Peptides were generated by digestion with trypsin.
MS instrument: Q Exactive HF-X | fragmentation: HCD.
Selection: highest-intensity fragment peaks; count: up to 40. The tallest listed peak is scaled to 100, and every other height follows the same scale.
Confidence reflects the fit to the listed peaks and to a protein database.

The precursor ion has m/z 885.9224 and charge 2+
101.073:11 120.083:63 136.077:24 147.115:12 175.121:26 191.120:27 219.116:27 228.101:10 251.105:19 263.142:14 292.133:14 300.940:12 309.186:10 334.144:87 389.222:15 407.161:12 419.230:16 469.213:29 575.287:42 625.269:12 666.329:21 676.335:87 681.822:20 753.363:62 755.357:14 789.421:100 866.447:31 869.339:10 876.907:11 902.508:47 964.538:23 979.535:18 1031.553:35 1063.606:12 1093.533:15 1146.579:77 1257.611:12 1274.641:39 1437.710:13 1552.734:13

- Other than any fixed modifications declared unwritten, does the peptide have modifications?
  Nope.

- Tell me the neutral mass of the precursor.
  Using (m/z − 1.00728) × 2, the mass is 1769.830 Da.

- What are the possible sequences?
  - FADYQDEIITGEVDR [99%]

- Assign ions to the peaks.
  175.121 (y1 +R); 389.222 (y3 +VD); 575.287 (y5 +GE); 676.335 (y6 +T); 789.421 (y7 +I); 902.508 (y8 +I); 1031.553 (y9 +E); 1146.579 (y10 +D); 1274.641 (y11 +Q); 1437.710 (y12 +Y); 1552.734 (y13 +D); 219.116 (b2 +FA); 334.144 (b3 +D); 625.269 (b5 +YQ); 869.339 (b7 +DE); 1257.611 (y11-NH3); 191.120 (a2); 292.133 (int YQ); 407.161 (int DYQ); 101.073 (Q immonium); 120.083 (F immonium); 136.077 (Y immonium)

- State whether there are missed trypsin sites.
  No.

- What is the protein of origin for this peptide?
  Transcription termination/antitermination protein NusA (nusA, A0AB35FXI8, Leuconostoc gelidum), residues 132 to 146 (other genes whose proteins hold it: 1).

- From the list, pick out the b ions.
  b2, b3, b5 and b7.